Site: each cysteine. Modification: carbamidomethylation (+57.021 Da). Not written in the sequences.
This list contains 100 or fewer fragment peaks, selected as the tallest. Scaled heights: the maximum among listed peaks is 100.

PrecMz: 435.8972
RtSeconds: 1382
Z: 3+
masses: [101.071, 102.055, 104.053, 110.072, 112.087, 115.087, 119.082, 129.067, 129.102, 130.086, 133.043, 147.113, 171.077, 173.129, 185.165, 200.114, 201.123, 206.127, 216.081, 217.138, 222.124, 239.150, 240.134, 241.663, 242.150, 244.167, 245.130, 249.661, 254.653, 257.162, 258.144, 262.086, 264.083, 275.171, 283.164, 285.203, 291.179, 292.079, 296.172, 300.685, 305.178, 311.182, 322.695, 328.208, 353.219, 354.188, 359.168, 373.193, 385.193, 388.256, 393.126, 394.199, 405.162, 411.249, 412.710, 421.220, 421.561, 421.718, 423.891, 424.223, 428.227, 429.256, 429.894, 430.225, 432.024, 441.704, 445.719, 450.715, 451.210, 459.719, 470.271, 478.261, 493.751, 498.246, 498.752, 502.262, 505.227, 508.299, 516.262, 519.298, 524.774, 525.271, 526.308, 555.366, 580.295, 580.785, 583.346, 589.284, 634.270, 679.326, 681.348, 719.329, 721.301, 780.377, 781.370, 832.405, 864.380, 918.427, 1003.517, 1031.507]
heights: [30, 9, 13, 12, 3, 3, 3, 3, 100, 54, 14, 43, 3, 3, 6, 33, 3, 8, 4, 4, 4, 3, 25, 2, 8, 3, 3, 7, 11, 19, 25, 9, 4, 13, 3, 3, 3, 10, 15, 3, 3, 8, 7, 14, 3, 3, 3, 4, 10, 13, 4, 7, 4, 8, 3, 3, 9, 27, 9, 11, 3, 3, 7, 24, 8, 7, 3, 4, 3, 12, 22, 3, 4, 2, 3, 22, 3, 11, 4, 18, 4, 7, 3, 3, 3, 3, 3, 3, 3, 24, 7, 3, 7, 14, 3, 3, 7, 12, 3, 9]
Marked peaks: 101.071 [imm Q], 104.053 [imm M], 112.087 [imm R-NH3], 129.102 [y(1)-H2O], 130.086 [y(1)-NH3], 133.043 [imm C(cam)], 147.113 [y(1)], 200.114 [b(1)], 217.138 [internal-ML-CO], 242.150 [internal-LQ], 245.130 [internal-ML], 254.653 [b(4)-H2O++], 257.162 [y(2)-H2O], 258.144 [y(2)-NH3], 262.086 [internal-TC], 264.083 [internal-CM-CO], 275.171 [y(2)], 292.079 [internal-CM], 305.178 [b(5)-H2O++], 311.182 [b(2)-NH3], 328.208 [b(2)], 373.193 [internal-MLQ], 385.193 [b(6)-H2O++], 388.256 [y(3)], 393.126 [internal-TCM], 394.199 [b(6)++], 405.162 [internal-CML], 429.894 [p-H2O+++], 430.225 [p-NH3+++], 450.715 [b(7)-H2O++], 451.210 [b(7)-NH3++], 459.719 [b(7)++], 502.262 [y(4)-NH3], 508.299 [b(4)-H2O], 516.262 [b(8)++], 519.298 [y(4)], 526.308 [b(4)], 580.295 [b(9)++], 679.326 [y(5)], 780.377 [y(6)], 864.380 [y(7)-NH3], 918.427 [b(7)], 1003.517 [a(8)], 1031.507 [b(8)]
Ranked matches:
#1 [+43.0058]-RKPTTCMLQK (0.99)
Molecular formula: C53H96N18O16S2
Matched intensity: 66%
Bonds covered: 8 of 9
Organism: Homo sapiens
Order not shown by the fragments: P3-T4

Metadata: The sample analysed here came from Homo sapiens. Experimental condition: strain: U2OS; treatment: hydroxyurea; time: 2 h; extract: His10-SUMO-2 conjugate purification (denaturing). Proteolytic enzyme: trypsin. The technique used to fragment the peptides was HCD.